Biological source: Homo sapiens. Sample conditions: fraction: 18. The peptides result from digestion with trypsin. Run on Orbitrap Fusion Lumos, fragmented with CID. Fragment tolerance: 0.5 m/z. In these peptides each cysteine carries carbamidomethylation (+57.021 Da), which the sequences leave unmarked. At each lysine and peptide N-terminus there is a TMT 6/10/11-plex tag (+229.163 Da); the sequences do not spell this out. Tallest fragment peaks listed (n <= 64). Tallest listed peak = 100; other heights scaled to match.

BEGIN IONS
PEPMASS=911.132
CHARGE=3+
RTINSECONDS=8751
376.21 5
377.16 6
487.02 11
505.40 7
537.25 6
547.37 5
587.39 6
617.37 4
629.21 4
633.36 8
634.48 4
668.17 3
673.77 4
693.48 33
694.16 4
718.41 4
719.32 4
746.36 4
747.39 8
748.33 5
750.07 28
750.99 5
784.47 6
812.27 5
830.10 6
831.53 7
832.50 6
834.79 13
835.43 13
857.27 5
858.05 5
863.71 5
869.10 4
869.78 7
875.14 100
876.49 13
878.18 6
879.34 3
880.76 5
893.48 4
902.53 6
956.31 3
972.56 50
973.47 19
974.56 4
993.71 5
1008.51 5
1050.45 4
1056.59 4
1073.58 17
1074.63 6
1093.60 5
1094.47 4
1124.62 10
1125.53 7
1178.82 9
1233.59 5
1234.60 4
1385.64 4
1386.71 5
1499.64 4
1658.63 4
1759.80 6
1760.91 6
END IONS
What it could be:
#1 FPLMLDM(+15.99)YELCTPELQEK: 99%
PTMs: oxidation on M7
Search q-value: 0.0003
Precursor neutral mass: 2730.374 Da
Identified fragments: 376.21: y1, 377.16: b1, 487.02: y6++, 505.40: y2, 587.39: b3, 617.37: y8++, 633.36: y3, 634.48: y3 13C, 673.77: y9++, 693.48: b9++, 718.41: b4, 746.36: y4, 750.07: b10++, 830.10: b11++, 831.53: b5, 893.48: y12++, 972.56: y6, 973.47: y6 13C, 993.71: b14++, 1056.59: y7-NH3, 1073.58: y7, 1074.63: y7 13C, 1093.60: b7, 1178.82: b17++, 1233.59: y8, 1234.60: y8 13C, 1385.64: b9, 1658.63: b11, 1759.80: b12, 1760.91: b12 13C